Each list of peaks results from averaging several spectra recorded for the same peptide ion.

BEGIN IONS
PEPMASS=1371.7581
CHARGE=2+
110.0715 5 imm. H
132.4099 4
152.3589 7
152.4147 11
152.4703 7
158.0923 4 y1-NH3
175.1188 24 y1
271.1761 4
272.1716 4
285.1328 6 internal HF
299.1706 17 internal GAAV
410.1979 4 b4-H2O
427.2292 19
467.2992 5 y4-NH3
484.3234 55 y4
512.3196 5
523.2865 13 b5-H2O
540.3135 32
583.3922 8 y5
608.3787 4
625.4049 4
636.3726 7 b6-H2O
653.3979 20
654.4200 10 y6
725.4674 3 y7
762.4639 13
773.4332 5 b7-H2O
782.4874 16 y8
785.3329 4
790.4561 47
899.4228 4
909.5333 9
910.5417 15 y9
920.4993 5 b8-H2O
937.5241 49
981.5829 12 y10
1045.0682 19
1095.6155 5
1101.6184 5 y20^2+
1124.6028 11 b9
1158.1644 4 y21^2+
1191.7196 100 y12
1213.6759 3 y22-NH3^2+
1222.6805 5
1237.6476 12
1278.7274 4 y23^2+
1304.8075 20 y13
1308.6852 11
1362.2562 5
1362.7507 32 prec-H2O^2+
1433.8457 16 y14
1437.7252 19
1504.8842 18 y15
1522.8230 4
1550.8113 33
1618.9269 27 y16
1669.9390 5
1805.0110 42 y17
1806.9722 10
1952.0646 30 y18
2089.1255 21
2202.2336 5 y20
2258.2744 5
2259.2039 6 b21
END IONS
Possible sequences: {"N(deam)ALQLLHFWNAEIPLAQGAAVPLVR": "good", "NALQLLHFWN(deam)AEIPLAQGAAVPLVR": "speculative"}
The fragments leave the site open.
PTMs: deamidation on N1; Calculated mass: 2741.5017 Da; Bonds covered: 18 of 24; Residues the ladder does not order: N1-A2, L3-Q4, L6-H7, P14-L15, P22-V24

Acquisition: In terms of species, the sample is from Escherichia coli. Precursor fragmentation: HCD.